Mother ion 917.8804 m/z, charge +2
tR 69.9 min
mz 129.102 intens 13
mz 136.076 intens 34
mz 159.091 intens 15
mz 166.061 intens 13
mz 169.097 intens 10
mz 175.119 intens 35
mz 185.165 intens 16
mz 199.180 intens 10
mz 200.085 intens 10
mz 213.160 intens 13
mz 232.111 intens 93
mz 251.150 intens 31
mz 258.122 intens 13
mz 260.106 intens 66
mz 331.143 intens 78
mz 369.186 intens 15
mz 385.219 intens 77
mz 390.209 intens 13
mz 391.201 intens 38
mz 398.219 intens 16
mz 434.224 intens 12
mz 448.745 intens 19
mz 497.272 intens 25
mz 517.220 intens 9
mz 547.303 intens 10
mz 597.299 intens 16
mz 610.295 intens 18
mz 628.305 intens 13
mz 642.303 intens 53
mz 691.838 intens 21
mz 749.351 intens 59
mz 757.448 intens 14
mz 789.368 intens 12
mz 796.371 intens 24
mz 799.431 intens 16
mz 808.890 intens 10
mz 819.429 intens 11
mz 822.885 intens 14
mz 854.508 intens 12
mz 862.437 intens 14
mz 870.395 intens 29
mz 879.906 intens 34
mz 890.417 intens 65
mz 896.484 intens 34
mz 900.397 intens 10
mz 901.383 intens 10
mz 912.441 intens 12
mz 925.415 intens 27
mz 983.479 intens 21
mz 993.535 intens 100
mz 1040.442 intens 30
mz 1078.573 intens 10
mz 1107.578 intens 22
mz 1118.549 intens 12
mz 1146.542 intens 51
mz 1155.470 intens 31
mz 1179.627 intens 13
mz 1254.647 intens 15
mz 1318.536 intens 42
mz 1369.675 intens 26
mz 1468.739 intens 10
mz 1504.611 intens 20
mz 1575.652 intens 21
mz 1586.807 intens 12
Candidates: {"C[Carbamidomethyl]VAWYDN[Deamidated]EWGYSQR": "near certain, 99%"}
Chemical formula: C82H107N21O26S; Theoretical neutral mass: 1833.7417 Da; Precursor mass error: +2.5 ppm; Explained intensity: 34%; Measured neutral mass: 1833.746 Da; Order not fixed by the main ion series: C1-V2, G10-Y11, S12-Q13
Fragment ions:
mz 129.102 intens 13 <unknown>
mz 136.076 intens 34 <imm. Y>
mz 159.091 intens 15 <imm. W>
mz 166.061 intens 13 <unknown>
mz 169.097 intens 10 <unknown>
mz 175.119 intens 35 <y1>
mz 185.165 intens 16 <unknown>
mz 199.180 intens 10 <unknown>
mz 200.085 intens 10 <unknown>
mz 213.160 intens 13 <unknown>
mz 232.111 intens 93 <a2>
mz 251.150 intens 31 <unknown>
mz 258.122 intens 13 <unknown>
mz 260.106 intens 66 <b2>
mz 331.143 intens 78 <b3>
mz 369.186 intens 15 <unknown>
mz 385.219 intens 77 <unknown>
mz 390.209 intens 13 <y3>
mz 391.201 intens 38 <unknown>
mz 398.219 intens 16 <unknown>
mz 434.224 intens 12 <unknown>
mz 448.745 intens 19 <unknown>
mz 497.272 intens 25 <unknown>
mz 517.220 intens 9 <b4>
mz 547.303 intens 10 <unknown>
mz 597.299 intens 16 <unknown>
mz 610.295 intens 18 <y5>
mz 628.305 intens 13 <unknown>
mz 642.303 intens 53 <unknown>
mz 691.838 intens 21 <unknown>
mz 749.351 intens 59 <unknown>
mz 757.448 intens 14 <unknown>
mz 789.368 intens 12 <unknown>
mz 796.371 intens 24 <y6>
mz 799.431 intens 16 <unknown>
mz 808.890 intens 10 <unknown>
mz 819.429 intens 11 <unknown>
mz 822.885 intens 14 <unknown>
mz 854.508 intens 12 <unknown>
mz 862.437 intens 14 <unknown>
mz 870.395 intens 29 <unknown>
mz 879.906 intens 34 <unknown>
mz 890.417 intens 65 <unknown>
mz 896.484 intens 34 <unknown>
mz 900.397 intens 10 <unknown>
mz 901.383 intens 10 <unknown>
mz 912.441 intens 12 <unknown>
mz 925.415 intens 27 <y7>
mz 983.479 intens 21 <unknown>
mz 993.535 intens 100 <unknown>
mz 1040.442 intens 30 <y8>
mz 1078.573 intens 10 <unknown>
mz 1107.578 intens 22 <unknown>
mz 1118.549 intens 12 <unknown>
mz 1146.542 intens 51 <unknown>
mz 1155.470 intens 31 <y9>
mz 1179.627 intens 13 <unknown>
mz 1254.647 intens 15 <unknown>
mz 1318.536 intens 42 <y10>
mz 1369.675 intens 26 <unknown>
mz 1468.739 intens 10 <unknown>
mz 1504.611 intens 20 <y11>
mz 1575.652 intens 21 <y12>
mz 1586.807 intens 12 <unknown>

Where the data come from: Species sampled: Ectocarpus siliculosus. Conditions of this sample: strain: Ec32; material: histones from isolated nuclei; extract: acid-extracted histones, SDS-PAGE gel band, protease digest. Digestion protease: trypsin. Fragmentation was carried out by HCD, with Q Exactive HF-X as the instrument.